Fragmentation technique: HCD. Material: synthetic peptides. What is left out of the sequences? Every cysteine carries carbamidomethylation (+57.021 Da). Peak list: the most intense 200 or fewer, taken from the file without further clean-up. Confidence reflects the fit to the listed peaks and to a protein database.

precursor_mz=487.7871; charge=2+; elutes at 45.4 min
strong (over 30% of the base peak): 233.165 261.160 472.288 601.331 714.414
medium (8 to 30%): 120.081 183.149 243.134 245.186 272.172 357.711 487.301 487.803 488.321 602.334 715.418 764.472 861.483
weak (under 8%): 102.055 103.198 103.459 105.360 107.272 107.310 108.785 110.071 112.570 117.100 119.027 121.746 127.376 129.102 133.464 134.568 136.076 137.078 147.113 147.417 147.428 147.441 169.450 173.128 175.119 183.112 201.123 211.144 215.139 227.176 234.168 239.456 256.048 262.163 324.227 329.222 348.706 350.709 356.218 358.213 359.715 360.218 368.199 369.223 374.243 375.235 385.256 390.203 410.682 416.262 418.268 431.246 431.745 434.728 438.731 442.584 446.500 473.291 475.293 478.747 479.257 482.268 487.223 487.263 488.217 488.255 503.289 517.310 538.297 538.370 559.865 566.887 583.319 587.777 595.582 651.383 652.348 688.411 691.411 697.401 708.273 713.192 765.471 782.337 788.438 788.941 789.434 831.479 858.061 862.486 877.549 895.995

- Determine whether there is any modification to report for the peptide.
  No, there is none to report.

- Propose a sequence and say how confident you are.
  1. LFIESIPR: high, 99%

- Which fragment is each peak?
  175.119 y1
272.172 y2
385.256 y3
472.288 y4
601.331 y5
714.414 y6
357.711 y6++
861.483 y7
431.246 y7++
261.160 b2
374.243 b3
503.289 b4
583.319 y5-H2O
348.706 y6-H2O++
233.165 a2
475.293 a4
173.128 internal SI-CO
183.112 internal SI-H2O
183.149 internal IP-CO
201.123 internal SI
211.144 internal IP
215.139 internal IE-CO
243.134 internal IE
390.203 internal FIE
102.055 E immonium
120.081 F immonium
234.168 a2 13C
262.163 b2 13C
358.213 y6++ 13C
431.745 y7++ 13C
473.291 y4 13C
602.334 y5 13C
715.418 y6 13C
862.486 y7 13C

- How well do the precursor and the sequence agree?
  The expected m/z is 487.7871, making the error 0.0 ppm.

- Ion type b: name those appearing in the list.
  b2, b3 and b4.